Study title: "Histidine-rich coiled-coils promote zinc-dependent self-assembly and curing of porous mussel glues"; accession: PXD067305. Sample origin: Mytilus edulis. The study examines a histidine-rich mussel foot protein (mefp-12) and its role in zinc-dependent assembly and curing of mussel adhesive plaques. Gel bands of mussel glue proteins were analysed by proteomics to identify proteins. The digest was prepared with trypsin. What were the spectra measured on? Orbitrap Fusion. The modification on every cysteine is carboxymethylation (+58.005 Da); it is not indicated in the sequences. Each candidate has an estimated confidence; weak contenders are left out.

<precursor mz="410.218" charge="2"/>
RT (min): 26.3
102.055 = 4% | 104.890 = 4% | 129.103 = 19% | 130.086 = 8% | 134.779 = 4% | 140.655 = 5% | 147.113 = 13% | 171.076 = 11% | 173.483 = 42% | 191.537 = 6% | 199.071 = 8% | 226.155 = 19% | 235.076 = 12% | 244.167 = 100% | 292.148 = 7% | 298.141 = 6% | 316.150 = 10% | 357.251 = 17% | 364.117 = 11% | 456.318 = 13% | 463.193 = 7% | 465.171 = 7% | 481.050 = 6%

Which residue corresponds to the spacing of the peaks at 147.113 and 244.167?
The residue matching the gap of 97.054 is proline (P), residue mass 97.053.

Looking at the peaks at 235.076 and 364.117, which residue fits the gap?
The spacing of 129.041 matches glutamate (E), whose residue mass is 129.043.

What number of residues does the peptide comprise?
Residues: 7.

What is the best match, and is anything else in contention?
M[Oxidation]SEVIPK
Chance of being right: 99%

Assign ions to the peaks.
E immonium (102.055), y1-H2O (129.103), y1-NH3 (130.086), y1 (147.113), b2-CH4SO (171.076), y2-H2O (226.155), b2 (235.076), y2 (244.167), SEV-H2O internal (298.141), SEV internal (316.150), y3 (357.251), b3 (364.117), y4 (456.318), b4 (463.193)

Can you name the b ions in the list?
b2, b3 and b4.

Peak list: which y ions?
y1, y2, y3 and y4.

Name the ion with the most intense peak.
What appears at m/z 244.167 is y2, namely the last 2 residues (PK), charge 1+.

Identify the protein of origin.
Sulfide:quinone oxidoreductase, mitochondrial (MEDL_41493, A0A8S3TB07), residues 89 to 95.